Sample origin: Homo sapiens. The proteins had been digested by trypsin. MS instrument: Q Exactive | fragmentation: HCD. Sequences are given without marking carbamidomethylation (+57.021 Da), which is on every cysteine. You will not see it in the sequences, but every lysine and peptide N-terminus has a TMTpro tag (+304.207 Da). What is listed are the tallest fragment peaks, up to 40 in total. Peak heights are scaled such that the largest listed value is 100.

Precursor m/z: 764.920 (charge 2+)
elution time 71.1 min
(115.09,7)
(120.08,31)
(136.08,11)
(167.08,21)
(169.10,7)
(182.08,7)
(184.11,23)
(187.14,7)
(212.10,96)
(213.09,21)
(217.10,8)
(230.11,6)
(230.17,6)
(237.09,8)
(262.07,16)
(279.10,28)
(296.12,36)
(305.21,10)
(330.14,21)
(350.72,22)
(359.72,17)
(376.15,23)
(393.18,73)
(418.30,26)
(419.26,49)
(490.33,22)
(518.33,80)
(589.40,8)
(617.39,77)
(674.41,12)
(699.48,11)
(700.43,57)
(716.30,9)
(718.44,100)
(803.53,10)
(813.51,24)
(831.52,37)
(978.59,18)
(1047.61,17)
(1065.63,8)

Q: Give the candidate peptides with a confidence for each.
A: NVVTIFSAPNY
Conf.: confident

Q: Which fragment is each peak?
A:
120.08 → immonium F
136.08 → immonium Y
169.10 → int(AP)
182.08 → y_1
184.11 → int(PN-CO)
212.10 → int(PN)
279.10 → y_2-NH3
296.12 → y_2
305.21 → tag ion
376.15 → y_3-NH3
393.18 → y_3
419.26 → b_1
490.33 → a_2
518.33 → b_2
589.40 → a_3
617.39 → b_3
700.43 → b_4-H2O
718.44 → b_4
803.53 → a_5
813.51 → b_5-H2O
831.52 → b_5
978.59 → b_6
1047.61 → b_7-H2O
1065.63 → b_7

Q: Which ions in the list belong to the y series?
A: y1, y2 and y3.

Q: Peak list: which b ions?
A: b1, b2, b3, b4, b5, b6 and b7.

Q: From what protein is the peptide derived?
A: Serine/threonine-protein phosphatase 2A catalytic subunit alpha isoform (PPP2CA, P67775), residues 255 to 265; it is shared, with other genes numbering 1.